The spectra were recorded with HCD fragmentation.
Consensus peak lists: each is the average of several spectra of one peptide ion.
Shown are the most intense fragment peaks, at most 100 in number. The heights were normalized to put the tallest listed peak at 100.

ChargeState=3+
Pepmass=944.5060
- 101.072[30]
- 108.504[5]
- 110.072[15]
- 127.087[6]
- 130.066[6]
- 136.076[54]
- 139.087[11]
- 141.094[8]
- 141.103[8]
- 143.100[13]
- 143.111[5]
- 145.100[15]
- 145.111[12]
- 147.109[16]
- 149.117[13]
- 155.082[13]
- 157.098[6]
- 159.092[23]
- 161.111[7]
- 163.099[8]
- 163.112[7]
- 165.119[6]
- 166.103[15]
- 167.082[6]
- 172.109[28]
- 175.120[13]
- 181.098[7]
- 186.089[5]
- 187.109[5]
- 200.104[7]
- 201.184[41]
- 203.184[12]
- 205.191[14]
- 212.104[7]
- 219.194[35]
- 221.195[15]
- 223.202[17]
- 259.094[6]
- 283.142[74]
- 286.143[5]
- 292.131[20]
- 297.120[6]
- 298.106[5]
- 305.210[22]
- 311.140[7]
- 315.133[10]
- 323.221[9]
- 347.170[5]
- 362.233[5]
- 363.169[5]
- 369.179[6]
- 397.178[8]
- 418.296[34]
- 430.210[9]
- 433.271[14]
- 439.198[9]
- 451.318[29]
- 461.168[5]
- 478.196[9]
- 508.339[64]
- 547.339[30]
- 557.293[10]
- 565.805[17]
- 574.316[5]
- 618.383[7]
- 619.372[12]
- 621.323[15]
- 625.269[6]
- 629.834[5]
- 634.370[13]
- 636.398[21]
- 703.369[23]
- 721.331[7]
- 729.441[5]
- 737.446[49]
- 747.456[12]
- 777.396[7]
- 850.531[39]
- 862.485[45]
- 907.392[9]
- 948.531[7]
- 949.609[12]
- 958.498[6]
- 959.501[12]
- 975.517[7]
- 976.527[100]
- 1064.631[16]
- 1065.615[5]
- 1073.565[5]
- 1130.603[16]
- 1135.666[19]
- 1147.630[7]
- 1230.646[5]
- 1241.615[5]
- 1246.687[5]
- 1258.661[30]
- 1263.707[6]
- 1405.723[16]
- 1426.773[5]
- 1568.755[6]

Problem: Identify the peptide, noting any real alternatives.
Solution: [+304.2054]-LESLDNPGQFYQADVLTQGK[+304.2054]
Confidence: 0.99

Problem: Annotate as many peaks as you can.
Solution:
Imm-Q: 101.072
internal PG-CO: 127.087
Imm-Y: 136.076
internal PG: 155.082
internal QA-CO: 172.109
internal GQ: 186.089
internal QA: 200.104
internal NP: 212.104
internal PGQ: 283.142
internal ADV: 286.143
internal YQ: 292.131
cleaved tag: 305.210
internal FY: 311.140
internal QAD: 315.133
internal YQA: 363.169
internal NPGQ: 397.178
b1+: 418.296
internal PGQF: 430.210
internal QFY: 439.198
y1+: 451.318
internal YQAD: 478.196
y2+: 508.339
b2+: 547.339
y3-H2O+: 618.383
y3-NH3+: 619.372
b3+: 634.370
y3+: 636.398
internal PGQFYQ: 721.331
b4-H2O+: 729.441
y4+: 737.446
b4+: 747.456
y5+: 850.531
b5+: 862.485
a6+: 948.531
y6+: 949.609
b6-NH3+: 959.501
b6+: 976.527
y7+: 1064.631
b7+: 1073.565
b8+: 1130.603
y8+: 1135.666
b9-NH3+: 1241.615
y9-NH3+: 1246.687
b9+: 1258.661
y9+: 1263.707
b10+: 1405.723
y10+: 1426.773